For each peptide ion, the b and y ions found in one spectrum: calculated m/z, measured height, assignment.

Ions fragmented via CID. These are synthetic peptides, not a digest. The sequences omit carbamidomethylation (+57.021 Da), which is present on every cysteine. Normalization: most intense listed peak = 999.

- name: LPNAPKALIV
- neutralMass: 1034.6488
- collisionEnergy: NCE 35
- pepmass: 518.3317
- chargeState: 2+
211.144[62] b2|231.170[135] y2
272.197[8] y5²⁺|311.190[6] b6²⁺
320.723[2] y6²⁺|325.187[51] b3
344.254[4] y3|346.708[9] b7²⁺
356.242[2] y7²⁺|396.224[488] b4
403.250[205] b8²⁺|413.263[21] y8²⁺
415.292[11] y4|459.792[999] b9²⁺
461.790[839] y9²⁺|493.277[32] b5
543.386[6] y5|621.372[54] b6
640.439[382] y6|692.409[48] b7
711.476[89] y7|805.493[564] b8
825.519[200] y8|918.577[633] b9
922.572[17] y9
//

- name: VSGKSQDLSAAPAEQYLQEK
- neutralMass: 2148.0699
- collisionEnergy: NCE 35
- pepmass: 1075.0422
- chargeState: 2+
372.224[17] b4|404.214[17] y3
459.256[25] b5|487.251[3] b10²⁺
517.298[42] y4|571.296[6] b12²⁺
587.315[32] b6|624.317[3] y11²⁺
671.336[6] b14²⁺|680.361[61] y5
702.342[146] b7|724.375[3] y13²⁺
735.365[5] b15²⁺|808.420[76] y6
815.426[120] b8|873.439[7] b17²⁺
889.434[3] y16²⁺|902.458[79] b9
937.463[77] y7|937.468[77] b18²⁺
953.481[40] y17²⁺|973.495[184] b10
981.992[142] y18²⁺|1001.989[15] b19²⁺
1008.500[60] y8|1025.508[42] y19²⁺
1044.532[396] b11|1105.552[999] y9
1141.585[10] b12|1176.589[415] y10
1212.622[27] b13|1247.627[208] y11
1334.659[319] y12|1341.664[43] b14
1447.743[224] y13|1469.723[30] b15
1562.770[65] y14|1632.786[22] b16
1690.828[16] y15|1745.870[31] b17
1777.860[71] y16|1873.929[16] b18
1905.955[1] y17|1962.977[1] y18
//

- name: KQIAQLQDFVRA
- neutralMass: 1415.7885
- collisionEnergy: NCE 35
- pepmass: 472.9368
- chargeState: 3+
221.145[4] b4²⁺|246.156[94] y2
257.161[12] b2|285.174[86] b5²⁺
304.164[44] y5²⁺|341.716[183] b6²⁺
345.224[177] y3|368.193[158] y6²⁺
370.245[181] b3|405.745[498] b7²⁺
424.735[274] y7²⁺|441.282[134] b4
463.259[138] b8²⁺|488.764[37] y8²⁺
492.293[204] y4|524.283[188] y9²⁺
536.793[79] b9²⁺|569.341[405] b5
580.825[49] y10²⁺|586.327[47] b10²⁺
607.320[999] y5|644.854[10] y11²⁺
664.378[267] b11²⁺|682.425[153] b6
735.378[151] y6|810.483[31] b7
848.462[35] y7|925.510[11] b8
1072.579[2] b9
//